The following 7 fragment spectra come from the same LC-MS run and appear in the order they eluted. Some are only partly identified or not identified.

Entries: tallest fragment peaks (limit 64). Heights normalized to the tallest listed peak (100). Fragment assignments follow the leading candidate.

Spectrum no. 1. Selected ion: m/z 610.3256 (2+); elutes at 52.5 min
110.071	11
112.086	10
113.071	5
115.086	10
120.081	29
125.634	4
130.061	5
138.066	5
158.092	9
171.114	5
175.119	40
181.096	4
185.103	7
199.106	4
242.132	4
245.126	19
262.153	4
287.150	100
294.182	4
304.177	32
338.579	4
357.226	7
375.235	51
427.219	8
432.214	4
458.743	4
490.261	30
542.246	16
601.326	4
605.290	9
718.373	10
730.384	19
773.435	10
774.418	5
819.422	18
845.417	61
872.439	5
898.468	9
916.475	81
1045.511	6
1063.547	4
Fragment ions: 112.086 = imm R-17; 120.081 = imm F; 158.092 = y1-17; 171.114 = int PT-28; 175.119 = y1; 181.096 = int PT-18; 199.106 = int PT; 245.126 = y2-17; 262.153 = y2; 287.150 = b2-17; 304.177 = b2; 357.226 = y3-18; 375.235 = y3; 427.219 = int PTLD; 458.743 = y8^2; 490.261 = y4; 542.246 = int PTLDD; 601.326 = prec-18^2; 605.290 = y5; 718.373 = y6; 730.384 = b6; 819.422 = y7; 845.417 = b7; 898.468 = y8-18; 916.475 = y8
Match: FRPTLDDISR, confident

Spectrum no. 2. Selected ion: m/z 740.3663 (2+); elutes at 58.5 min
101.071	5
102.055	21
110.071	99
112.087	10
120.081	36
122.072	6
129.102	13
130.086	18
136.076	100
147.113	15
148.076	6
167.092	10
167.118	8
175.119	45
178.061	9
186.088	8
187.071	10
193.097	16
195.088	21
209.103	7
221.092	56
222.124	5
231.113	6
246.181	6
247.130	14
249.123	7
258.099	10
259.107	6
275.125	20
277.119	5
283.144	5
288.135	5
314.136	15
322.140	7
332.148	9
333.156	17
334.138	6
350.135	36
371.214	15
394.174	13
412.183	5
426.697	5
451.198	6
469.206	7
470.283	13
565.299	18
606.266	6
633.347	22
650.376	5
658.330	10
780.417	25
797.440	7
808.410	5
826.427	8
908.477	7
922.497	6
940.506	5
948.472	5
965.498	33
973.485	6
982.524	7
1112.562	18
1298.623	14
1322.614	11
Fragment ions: 101.071 = imm Q; 102.055 = imm E; 112.087 = imm R-17; 120.081 = imm F; 136.076 = imm Y; 175.119 = y1; 186.088 = int GQ; 187.071 = int GE; 193.097 = a2; 221.092 = b2; 249.123 = int EF-28; 259.107 = int EF-18; 277.119 = int EF; 322.140 = a3; 333.156 = int FGQ; 334.138 = int GEF; 350.135 = b3; 371.214 = y3-17; 470.283 = y4-17; 565.299 = y9^2; 633.347 = y5-17; 650.376 = y5; 658.330 = y11^2; 780.417 = y6-17; 797.440 = y6; 908.477 = y7-17; 965.498 = y8-17; 982.524 = y8; 1112.562 = y9-17; 1298.623 = y11-17
Match: YGEFGQFYVGRR picked at isotope +1, confident

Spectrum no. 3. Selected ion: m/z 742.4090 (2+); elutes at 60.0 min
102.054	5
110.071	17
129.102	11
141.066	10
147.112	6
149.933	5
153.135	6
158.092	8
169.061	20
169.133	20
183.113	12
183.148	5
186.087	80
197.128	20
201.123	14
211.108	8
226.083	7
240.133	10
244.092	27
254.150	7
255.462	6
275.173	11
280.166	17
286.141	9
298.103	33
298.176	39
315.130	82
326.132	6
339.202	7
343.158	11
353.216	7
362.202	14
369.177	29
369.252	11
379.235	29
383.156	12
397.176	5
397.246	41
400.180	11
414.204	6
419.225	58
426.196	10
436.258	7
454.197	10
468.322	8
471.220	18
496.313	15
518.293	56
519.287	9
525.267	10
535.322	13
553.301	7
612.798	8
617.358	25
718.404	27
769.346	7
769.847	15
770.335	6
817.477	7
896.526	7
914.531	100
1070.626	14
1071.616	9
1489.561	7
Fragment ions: 102.054 = imm E; 129.102 = y1-18; 147.112 = y1; 158.092 = a2; 169.061 = b2-17; 169.133 = int VP-28; 186.087 = b2; 197.128 = int VP; 201.123 = y2-17; 226.083 = int NE-18; 244.092 = int NE; 254.150 = int GVP; 275.173 = y3; 280.166 = int PVT-18; 286.141 = int EVG; 298.103 = b3-17; 298.176 = int PVT; 315.130 = b3; 353.216 = int VGVP; 362.202 = y4; 397.176 = b4-17; 397.246 = int VPVT; 400.180 = int NEVG; 414.204 = b4; 419.225 = y5; 454.197 = b5-17; 471.220 = b5; 496.313 = int PVTVV; 518.293 = y6; 617.358 = y7; 718.404 = y8; 817.477 = y9; 896.526 = y10-18; 914.531 = y10; 1070.626 = y12
Match: ANEVGVPVTVVGSGAK, confident

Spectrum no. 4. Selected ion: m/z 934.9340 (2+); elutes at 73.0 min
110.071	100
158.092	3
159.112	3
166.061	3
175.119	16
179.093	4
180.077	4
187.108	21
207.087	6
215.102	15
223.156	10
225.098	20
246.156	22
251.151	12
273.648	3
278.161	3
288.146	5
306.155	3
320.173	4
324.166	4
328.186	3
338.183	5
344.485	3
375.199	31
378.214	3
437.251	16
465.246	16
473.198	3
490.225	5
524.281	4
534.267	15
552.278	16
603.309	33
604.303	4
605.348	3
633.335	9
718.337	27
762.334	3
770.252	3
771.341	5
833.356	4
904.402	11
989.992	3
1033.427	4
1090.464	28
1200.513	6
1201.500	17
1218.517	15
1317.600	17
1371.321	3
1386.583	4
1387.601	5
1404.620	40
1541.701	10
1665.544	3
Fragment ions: 110.071 = imm H; 158.092 = y1-17; 175.119 = y1; 187.108 = a2; 207.087 = int HS-18; 215.102 = b2; 223.156 = int LH-28; 225.098 = int HS; 246.156 = y2; 251.151 = int LH; 306.155 = int HSV-18; 320.173 = int LHS-18; 324.166 = int HSV; 328.186 = b3; 338.183 = int LHS; 375.199 = y3; 437.251 = a4; 465.246 = b4; 473.198 = y4-17; 490.225 = y4; 524.281 = a5; 534.267 = b5-18; 552.278 = b5; 603.309 = y5; 633.335 = b6-18; 718.337 = y6; 762.334 = y14-18^2; 771.341 = y14^2; 833.356 = y7; 904.402 = y8; 1090.464 = y10; 1200.513 = y11-18; 1201.500 = y11-17; 1218.517 = y11; 1317.600 = y12; 1387.601 = y13-17; 1404.620 = y13
Match: DVLHSVQGEADDLDEAR, confident

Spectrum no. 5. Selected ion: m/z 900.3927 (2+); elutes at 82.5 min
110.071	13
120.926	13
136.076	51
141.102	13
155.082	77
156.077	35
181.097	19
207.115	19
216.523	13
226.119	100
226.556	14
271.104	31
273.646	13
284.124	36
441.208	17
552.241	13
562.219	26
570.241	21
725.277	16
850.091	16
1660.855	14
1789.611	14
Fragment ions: 110.071 = imm H; 136.076 = imm Y; 155.082 = b2-18; 156.077 = y1; 226.119 = b3-18; 271.104 = y2; 284.124 = int PAD; 441.208 = y4; 552.241 = y5-18; 570.241 = y5; 725.277 = int PADYDY
Match: ATAYPADYDYVEGLDH, fairly confident

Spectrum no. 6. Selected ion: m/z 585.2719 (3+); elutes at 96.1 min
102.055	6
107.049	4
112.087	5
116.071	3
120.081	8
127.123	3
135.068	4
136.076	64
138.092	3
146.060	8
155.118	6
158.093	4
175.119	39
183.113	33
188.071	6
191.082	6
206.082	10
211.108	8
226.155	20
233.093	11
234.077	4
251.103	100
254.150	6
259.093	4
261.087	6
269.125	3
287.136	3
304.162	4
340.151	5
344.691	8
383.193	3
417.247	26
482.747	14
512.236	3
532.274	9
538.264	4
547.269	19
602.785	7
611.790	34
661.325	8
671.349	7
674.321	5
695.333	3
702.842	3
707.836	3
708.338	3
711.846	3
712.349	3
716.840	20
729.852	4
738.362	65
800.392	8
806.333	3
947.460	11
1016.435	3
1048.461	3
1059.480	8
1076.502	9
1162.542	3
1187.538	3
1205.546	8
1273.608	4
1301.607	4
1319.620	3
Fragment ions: none
Match: no peptide assigned

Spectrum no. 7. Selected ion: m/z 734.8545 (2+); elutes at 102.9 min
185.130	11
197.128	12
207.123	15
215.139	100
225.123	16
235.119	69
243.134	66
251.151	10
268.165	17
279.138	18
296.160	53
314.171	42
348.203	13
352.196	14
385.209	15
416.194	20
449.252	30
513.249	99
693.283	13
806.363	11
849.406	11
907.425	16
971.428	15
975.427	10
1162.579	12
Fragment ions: 185.130 = int LA; 207.123 = int PH-28; 215.139 = a2; 225.123 = b2-18; 235.119 = int PH; 243.134 = b2; 251.151 = int HL; 279.138 = y2; 296.160 = b3-18; 314.171 = b3; 348.203 = int PHL; 352.196 = y3-64; 385.209 = b4; 416.194 = y3; 449.252 = y4-64; 513.249 = y4; 1162.579 = y11-64
Match: ELAAIDDVEPHLM[Oxidation], confident

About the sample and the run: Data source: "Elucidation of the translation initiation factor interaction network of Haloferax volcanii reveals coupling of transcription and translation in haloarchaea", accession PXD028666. The analysed material came from Haloferax volcanii. The sample: material: cytoplasmic extract, nickel affinity eluate; extract: His6-tag co-affinity isolation, tryptic digest. The digestion used trypsin. Spectra were acquired by HCD fragmentation; the instrument was LTQ Orbitrap Velos.